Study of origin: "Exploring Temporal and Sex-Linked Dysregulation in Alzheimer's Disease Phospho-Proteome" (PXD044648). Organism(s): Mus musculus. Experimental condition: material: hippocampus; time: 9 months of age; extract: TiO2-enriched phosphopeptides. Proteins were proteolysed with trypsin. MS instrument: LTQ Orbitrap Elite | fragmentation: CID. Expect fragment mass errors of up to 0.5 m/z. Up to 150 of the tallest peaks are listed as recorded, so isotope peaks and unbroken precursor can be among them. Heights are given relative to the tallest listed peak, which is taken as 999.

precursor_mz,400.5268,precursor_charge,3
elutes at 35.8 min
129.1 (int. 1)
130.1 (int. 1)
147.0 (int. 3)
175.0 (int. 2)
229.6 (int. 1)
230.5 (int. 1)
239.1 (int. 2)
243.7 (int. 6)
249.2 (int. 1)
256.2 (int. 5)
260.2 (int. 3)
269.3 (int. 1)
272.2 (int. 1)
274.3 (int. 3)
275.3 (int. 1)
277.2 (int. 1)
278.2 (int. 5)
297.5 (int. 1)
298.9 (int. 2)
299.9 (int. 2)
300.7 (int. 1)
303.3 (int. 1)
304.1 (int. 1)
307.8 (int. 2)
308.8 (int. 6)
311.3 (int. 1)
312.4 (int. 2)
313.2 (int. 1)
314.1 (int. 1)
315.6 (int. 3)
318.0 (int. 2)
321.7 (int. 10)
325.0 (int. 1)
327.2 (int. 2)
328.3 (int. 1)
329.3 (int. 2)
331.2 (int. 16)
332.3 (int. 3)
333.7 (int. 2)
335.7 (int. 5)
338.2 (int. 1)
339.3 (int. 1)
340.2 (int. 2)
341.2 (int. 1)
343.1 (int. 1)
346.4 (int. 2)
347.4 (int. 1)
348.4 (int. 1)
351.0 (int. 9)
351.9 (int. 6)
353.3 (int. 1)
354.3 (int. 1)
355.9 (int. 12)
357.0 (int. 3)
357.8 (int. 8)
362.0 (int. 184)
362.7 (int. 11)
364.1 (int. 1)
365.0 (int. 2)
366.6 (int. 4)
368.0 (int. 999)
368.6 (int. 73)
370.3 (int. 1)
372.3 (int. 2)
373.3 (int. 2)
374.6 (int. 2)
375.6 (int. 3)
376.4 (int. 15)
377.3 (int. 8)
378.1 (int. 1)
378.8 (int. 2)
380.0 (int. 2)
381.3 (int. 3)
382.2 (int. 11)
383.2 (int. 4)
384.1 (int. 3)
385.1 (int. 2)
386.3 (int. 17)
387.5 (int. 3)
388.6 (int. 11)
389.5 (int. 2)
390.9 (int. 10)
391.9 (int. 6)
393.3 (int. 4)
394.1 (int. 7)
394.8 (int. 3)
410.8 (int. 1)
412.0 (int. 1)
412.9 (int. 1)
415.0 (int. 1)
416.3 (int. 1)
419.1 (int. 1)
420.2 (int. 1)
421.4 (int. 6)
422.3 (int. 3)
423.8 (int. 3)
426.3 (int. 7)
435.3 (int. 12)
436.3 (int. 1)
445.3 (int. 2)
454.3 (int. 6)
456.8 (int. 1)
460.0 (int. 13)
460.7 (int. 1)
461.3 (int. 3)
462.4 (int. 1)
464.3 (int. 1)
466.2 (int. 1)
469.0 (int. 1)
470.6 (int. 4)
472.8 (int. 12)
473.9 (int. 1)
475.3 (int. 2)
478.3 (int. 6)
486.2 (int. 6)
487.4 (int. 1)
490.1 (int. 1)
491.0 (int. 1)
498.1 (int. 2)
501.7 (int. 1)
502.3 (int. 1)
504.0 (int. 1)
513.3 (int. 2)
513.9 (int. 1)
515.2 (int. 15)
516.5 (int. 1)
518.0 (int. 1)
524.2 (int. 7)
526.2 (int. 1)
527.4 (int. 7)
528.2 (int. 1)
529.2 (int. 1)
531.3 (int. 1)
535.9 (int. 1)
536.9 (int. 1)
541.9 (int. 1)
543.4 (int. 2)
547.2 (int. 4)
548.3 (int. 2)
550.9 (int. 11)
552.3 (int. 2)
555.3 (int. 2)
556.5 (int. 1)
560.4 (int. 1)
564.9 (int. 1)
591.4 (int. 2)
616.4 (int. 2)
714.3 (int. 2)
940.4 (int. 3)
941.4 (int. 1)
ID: VRTES[Phospho]SEALK
Est. probability: 0.40
Other candidates: VRTESS[Phospho]EALK (prob. 0.30); VRT[Phospho]ESSEALK (prob. 0.20)
Species: Mus musculus | Observed mass: 1198.559 Da
Annotation, taking the likeliest candidate: 368.0 = precursor-H3PO4+++